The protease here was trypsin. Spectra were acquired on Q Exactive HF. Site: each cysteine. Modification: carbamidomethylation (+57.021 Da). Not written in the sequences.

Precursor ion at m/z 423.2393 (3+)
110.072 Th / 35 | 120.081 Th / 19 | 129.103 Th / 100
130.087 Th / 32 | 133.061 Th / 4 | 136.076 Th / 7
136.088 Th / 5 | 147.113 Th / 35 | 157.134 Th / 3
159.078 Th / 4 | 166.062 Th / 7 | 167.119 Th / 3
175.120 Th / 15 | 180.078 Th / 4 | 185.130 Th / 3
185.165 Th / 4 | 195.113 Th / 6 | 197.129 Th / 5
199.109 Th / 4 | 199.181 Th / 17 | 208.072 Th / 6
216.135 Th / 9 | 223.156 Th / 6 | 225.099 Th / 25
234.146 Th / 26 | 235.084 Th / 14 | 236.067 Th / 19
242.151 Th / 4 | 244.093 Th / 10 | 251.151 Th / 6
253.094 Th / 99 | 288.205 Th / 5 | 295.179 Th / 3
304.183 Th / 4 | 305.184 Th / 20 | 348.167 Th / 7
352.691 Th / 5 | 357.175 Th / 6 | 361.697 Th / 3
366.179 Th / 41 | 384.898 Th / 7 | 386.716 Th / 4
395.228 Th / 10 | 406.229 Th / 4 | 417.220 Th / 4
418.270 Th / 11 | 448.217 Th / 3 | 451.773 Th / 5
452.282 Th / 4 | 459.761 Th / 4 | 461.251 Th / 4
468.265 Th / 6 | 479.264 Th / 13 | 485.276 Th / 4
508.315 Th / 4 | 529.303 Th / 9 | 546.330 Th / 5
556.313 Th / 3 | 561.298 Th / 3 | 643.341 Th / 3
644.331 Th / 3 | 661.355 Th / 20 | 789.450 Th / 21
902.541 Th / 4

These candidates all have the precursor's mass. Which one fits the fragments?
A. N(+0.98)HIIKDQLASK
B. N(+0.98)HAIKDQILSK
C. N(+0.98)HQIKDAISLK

A
Matched fragment ions of the b and y series: 17 for A, 6 for B and 5 for C.

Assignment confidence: 0.99
Fragment assignments: 110.072 immonium H; 129.103 y1-H2O; 130.087 y1-NH3; 147.113 y1; 157.134 int LA-CO; 159.078 int AS; 185.130 int LA; 216.135 y2-H2O; 223.156 int HI-CO; 225.099 a2; 234.146 y2; 235.084 b2-H2O; 236.067 b2-NH3; 242.151 int QL; 244.093 int DQ; 251.151 int HI; 253.094 b2; 295.179 b5-H2O++; 304.183 b5++; 305.184 y3; 348.167 b3-H2O; 352.691 b6-H2O++; 361.697 b6++; 366.179 b3; 384.898 y10+++; 386.716 y7-NH3++; 395.228 y7++; 418.270 y4; 451.773 y8++; 461.251 b4-H2O; 479.264 b4; 485.276 int IKDQ; 508.315 y9++; 529.303 y5-NH3; 546.330 y5; 561.298 b10++; 643.341 y6-H2O; 644.331 y6-NH3; 661.355 y6; 789.450 y7; 902.541 y8